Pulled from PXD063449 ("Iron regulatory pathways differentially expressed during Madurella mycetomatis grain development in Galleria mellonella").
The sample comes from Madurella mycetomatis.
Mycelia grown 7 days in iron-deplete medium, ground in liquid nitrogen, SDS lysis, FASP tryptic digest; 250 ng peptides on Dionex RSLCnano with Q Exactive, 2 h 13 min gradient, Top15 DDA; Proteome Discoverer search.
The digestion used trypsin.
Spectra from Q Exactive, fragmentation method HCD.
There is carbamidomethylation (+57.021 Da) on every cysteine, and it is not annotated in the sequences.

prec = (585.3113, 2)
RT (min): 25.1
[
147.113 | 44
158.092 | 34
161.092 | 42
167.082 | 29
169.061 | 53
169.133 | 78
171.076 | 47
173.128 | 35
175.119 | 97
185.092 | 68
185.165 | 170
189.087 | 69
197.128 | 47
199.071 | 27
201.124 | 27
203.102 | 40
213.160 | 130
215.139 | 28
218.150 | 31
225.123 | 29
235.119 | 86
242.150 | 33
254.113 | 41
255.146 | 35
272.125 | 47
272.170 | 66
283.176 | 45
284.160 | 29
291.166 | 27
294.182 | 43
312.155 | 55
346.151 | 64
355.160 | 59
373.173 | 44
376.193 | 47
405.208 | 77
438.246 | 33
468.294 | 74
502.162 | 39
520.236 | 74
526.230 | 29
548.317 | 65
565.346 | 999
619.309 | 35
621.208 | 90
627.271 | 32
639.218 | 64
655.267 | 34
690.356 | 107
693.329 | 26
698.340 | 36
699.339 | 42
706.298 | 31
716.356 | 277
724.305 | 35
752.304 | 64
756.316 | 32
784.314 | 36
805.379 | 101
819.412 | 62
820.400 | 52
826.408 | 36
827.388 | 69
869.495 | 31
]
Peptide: STTTVDPPVPR
Match probability: 99%
Mods: none; Monoisotopic mass: 1168.6088 Da; Share of listed intensity explained: 39%; Backbone bonds with an ion: 5 of 10; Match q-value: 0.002; Cleavage: one end was not made by the enzyme
Explained peaks: 565.346 y5, 175.119 y1, 468.294 y4, 189.087 b2, 272.170 y2, 548.317 y5-NH3, 312.155 int VDP, 272.125 b3-H2O, 171.076 b2-H2O, 283.176 y5²⁺, 373.173 b4-H2O, 294.182 int PPV, 161.092 a2, 255.146 y2-NH3, 158.092 y1-NH3